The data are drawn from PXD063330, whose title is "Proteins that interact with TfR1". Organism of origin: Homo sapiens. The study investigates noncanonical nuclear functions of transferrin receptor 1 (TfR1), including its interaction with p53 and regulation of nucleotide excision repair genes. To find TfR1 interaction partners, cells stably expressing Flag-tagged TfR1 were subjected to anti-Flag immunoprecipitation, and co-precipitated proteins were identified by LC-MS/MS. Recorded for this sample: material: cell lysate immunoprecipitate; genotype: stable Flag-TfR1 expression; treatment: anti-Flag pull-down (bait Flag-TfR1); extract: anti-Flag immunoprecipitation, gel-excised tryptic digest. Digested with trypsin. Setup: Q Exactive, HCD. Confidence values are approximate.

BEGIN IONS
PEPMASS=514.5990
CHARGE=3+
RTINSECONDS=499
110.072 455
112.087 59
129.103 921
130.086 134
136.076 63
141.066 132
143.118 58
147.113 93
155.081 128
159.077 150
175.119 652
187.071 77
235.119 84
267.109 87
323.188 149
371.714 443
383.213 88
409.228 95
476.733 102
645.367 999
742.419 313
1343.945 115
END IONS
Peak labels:
645.37  y(6)
175.12  y(1)
110.07  imm(H)
371.71  y(7)^2
742.42  y(7)
159.08  a(2)
323.19  y(6)^2
155.08  int. PG
267.11  int. HE
235.12  int. PH
187.07  b(2)
112.09  imm(R-NH3)
Sequence: GEPHHELPPGSTKR
Confidence: 90%
Lower-ranked matches: none
Modified residues: none | Elemental formula: C66H104N22O21 | Error: +0.3 ppm | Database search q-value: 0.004 | Protein: Cellular tumor antigen p53 (TP53, P04637) | Protein positions: 293-306 | Taxon: Homo sapiens | Neutral mass: 1540.775 Da